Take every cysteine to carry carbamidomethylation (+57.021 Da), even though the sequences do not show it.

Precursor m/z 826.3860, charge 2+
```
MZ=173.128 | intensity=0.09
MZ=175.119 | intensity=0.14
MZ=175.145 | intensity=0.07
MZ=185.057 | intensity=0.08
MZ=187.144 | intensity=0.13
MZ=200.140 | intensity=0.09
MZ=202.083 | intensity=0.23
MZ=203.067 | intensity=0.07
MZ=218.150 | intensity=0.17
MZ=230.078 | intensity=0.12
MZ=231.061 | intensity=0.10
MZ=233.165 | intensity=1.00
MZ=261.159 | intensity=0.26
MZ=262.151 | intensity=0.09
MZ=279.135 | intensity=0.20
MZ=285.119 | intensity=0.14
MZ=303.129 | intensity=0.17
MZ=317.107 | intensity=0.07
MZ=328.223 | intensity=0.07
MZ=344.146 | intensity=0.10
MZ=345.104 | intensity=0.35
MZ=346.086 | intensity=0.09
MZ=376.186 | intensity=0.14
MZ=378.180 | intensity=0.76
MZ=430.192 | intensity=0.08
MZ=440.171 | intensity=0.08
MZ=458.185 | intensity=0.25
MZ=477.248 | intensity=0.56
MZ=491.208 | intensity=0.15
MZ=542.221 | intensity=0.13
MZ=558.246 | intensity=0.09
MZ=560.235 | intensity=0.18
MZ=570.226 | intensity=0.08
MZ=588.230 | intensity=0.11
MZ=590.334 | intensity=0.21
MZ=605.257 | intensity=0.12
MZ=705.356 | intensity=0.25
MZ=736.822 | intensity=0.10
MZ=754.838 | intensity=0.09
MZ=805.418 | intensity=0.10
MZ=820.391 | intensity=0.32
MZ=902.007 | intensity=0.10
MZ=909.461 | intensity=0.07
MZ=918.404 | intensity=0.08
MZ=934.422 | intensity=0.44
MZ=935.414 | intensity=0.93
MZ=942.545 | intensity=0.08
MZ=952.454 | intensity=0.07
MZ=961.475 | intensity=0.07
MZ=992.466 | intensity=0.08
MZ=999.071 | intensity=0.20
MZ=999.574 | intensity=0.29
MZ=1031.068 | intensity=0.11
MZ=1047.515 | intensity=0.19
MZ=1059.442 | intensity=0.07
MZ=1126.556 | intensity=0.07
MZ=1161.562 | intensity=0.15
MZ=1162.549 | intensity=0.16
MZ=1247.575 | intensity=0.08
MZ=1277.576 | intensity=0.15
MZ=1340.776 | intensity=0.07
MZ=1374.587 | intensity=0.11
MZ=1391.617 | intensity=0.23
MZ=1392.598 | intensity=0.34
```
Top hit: FLDDNINDDIVCAK
Est. probability: 99%
Modifications: only the fixed ones; Chemical formula: C70H110N18O26S; Error: +0.9 ppm; Backbone bonds with an ion: 11 of 13; Residues whose order the peaks leave open: F1-L2, A13-K14
Matched peaks:
```
MZ=173.128 | intensity=0.09 | annotation=n/a
MZ=175.119 | intensity=0.14 | annotation=n/a
MZ=175.145 | intensity=0.07 | annotation=n/a
MZ=185.057 | intensity=0.08 | annotation=n/a
MZ=187.144 | intensity=0.13 | annotation=n/a
MZ=200.140 | intensity=0.09 | annotation=y2-H2O
MZ=202.083 | intensity=0.23 | annotation=internal DN-CO
MZ=203.067 | intensity=0.07 | annotation=internal DD-CO
MZ=218.150 | intensity=0.17 | annotation=y2
MZ=230.078 | intensity=0.12 | annotation=internal DN
MZ=231.061 | intensity=0.10 | annotation=internal DD
MZ=233.165 | intensity=1.00 | annotation=a2
MZ=261.159 | intensity=0.26 | annotation=b2
MZ=262.151 | intensity=0.09 | annotation=n/a
MZ=279.135 | intensity=0.20 | annotation=n/a
MZ=285.119 | intensity=0.14 | annotation=n/a
MZ=303.129 | intensity=0.17 | annotation=n/a
MZ=317.107 | intensity=0.07 | annotation=n/a
MZ=328.223 | intensity=0.07 | annotation=n/a
MZ=344.146 | intensity=0.10 | annotation=internal LDD
MZ=345.104 | intensity=0.35 | annotation=internal DDN
MZ=346.086 | intensity=0.09 | annotation=n/a
MZ=376.186 | intensity=0.14 | annotation=b3
MZ=378.180 | intensity=0.76 | annotation=y3
MZ=430.192 | intensity=0.08 | annotation=n/a
MZ=440.171 | intensity=0.08 | annotation=n/a
MZ=458.185 | intensity=0.25 | annotation=internal LDDN
MZ=477.248 | intensity=0.56 | annotation=y4
MZ=491.208 | intensity=0.15 | annotation=b4
MZ=542.221 | intensity=0.13 | annotation=n/a
MZ=558.246 | intensity=0.09 | annotation=n/a
MZ=560.235 | intensity=0.18 | annotation=n/a
MZ=570.226 | intensity=0.08 | annotation=n/a
MZ=588.230 | intensity=0.11 | annotation=b5-NH3
MZ=590.334 | intensity=0.21 | annotation=y5
MZ=605.257 | intensity=0.12 | annotation=b5
MZ=705.356 | intensity=0.25 | annotation=y6
MZ=736.822 | intensity=0.10 | annotation=n/a
MZ=754.838 | intensity=0.09 | annotation=n/a
MZ=805.418 | intensity=0.10 | annotation=n/a
MZ=820.391 | intensity=0.32 | annotation=y7
MZ=902.007 | intensity=0.10 | annotation=n/a
MZ=909.461 | intensity=0.07 | annotation=n/a
MZ=918.404 | intensity=0.08 | annotation=n/a
MZ=934.422 | intensity=0.44 | annotation=y8
MZ=935.414 | intensity=0.93 | annotation=n/a
MZ=942.545 | intensity=0.08 | annotation=n/a
MZ=952.454 | intensity=0.07 | annotation=n/a
MZ=961.475 | intensity=0.07 | annotation=n/a
MZ=992.466 | intensity=0.08 | annotation=n/a
MZ=999.071 | intensity=0.20 | annotation=n/a
MZ=999.574 | intensity=0.29 | annotation=n/a
MZ=1031.068 | intensity=0.11 | annotation=n/a
MZ=1047.515 | intensity=0.19 | annotation=y9
MZ=1059.442 | intensity=0.07 | annotation=n/a
MZ=1126.556 | intensity=0.07 | annotation=n/a
MZ=1161.562 | intensity=0.15 | annotation=y10
MZ=1162.549 | intensity=0.16 | annotation=n/a
MZ=1247.575 | intensity=0.08 | annotation=n/a
MZ=1277.576 | intensity=0.15 | annotation=n/a
MZ=1340.776 | intensity=0.07 | annotation=n/a
MZ=1374.587 | intensity=0.11 | annotation=y12-NH3
MZ=1391.617 | intensity=0.23 | annotation=y12
MZ=1392.598 | intensity=0.34 | annotation=n/a
```

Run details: In terms of species, the sample is from Mustela nigripes. enzyme=trypsin.